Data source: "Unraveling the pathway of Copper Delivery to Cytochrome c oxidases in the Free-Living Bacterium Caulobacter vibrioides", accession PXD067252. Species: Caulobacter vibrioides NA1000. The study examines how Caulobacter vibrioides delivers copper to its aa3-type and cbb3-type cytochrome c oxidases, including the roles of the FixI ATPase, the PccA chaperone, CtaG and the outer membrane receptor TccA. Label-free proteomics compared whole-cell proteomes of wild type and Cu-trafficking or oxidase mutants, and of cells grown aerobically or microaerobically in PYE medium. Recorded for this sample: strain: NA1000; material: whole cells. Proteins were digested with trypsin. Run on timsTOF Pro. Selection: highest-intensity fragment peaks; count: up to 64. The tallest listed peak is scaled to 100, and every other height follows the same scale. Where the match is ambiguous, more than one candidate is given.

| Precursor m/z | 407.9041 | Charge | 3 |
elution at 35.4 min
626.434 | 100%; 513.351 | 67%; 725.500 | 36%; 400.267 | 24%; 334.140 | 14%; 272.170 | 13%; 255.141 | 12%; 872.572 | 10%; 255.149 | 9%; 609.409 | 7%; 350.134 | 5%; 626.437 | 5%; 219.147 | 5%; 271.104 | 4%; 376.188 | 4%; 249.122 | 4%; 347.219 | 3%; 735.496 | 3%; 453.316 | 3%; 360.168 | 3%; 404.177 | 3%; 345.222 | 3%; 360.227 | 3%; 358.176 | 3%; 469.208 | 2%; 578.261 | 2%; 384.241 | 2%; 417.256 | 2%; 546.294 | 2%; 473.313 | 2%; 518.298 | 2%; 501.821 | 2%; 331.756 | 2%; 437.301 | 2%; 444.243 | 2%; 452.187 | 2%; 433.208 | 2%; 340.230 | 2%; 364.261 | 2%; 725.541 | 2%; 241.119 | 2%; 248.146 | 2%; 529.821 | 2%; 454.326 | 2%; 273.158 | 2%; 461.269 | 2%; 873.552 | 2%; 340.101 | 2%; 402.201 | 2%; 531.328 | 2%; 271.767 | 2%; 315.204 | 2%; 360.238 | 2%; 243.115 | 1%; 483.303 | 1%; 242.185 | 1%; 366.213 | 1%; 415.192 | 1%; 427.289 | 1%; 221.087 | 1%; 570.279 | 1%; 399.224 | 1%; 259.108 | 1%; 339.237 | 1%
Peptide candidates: {"YGEFVLLKPR": "99%"}
Mods: none
Elemental formula: C59H92N14O14
Theoretical neutral mass: 1220.6917 Da
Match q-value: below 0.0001
Species: Caulobacter vibrioides
Precursor neutral mass: 1220.690 Da
Order not shown by the fragments: G2-E3, P9-R10
Peak annotations:
626.434 | 100% y5; 513.351 | 67% y4; 725.500 | 36% y6; 400.267 | 24% y3; 334.140 | 14% int(GEF); 272.170 | 13% y2; 255.141 | 12% ?; 872.572 | 10% y7; 255.149 | 9% ?; 609.409 | 7% y5-NH3; 350.134 | 5% b3; 626.437 | 5% ?; 219.147 | 5% ?; 271.104 | 4% ?; 376.188 | 4% int(EFV); 249.122 | 4% ?; 347.219 | 3% ?; 735.496 | 3% ?; 453.316 | 3% ?; 360.168 | 3% ?; 404.177 | 3% ?; 345.222 | 3% ?; 360.227 | 3% int(FVL); 358.176 | 3% int(EFV-H2O); 469.208 | 2% ?; 578.261 | 2% b5-H2O; 384.241 | 2% ?; 417.256 | 2% ?; 546.294 | 2% ?; 473.313 | 2% int(FVLL); 518.298 | 2% ?; 501.821 | 2% ?; 331.756 | 2% ?; 437.301 | 2% ?; 444.243 | 2% ?; 452.187 | 2% ?; 433.208 | 2% int(GEFV); 340.230 | 2% ?; 364.261 | 2% ?; 725.541 | 2% ?; 241.119 | 2% ?; 248.146 | 2% ?; 529.821 | 2% y9²⁺; 454.326 | 2% ?; 273.158 | 2% ?; 461.269 | 2% ?; 873.552 | 2% ?; 340.101 | 2% ?; 402.201 | 2% ?; 531.328 | 2% ?; 271.767 | 2% ?; 315.204 | 2% ?; 360.238 | 2% ?; 243.115 | 1% ?; 483.303 | 1% ?; 242.185 | 1% int(LK); 366.213 | 1% ?; 415.192 | 1% ?; 427.289 | 1% ?; 221.087 | 1% ?; 570.279 | 1% ?; 399.224 | 1% ?; 259.108 | 1% ?; 339.237 | 1% int(LKP)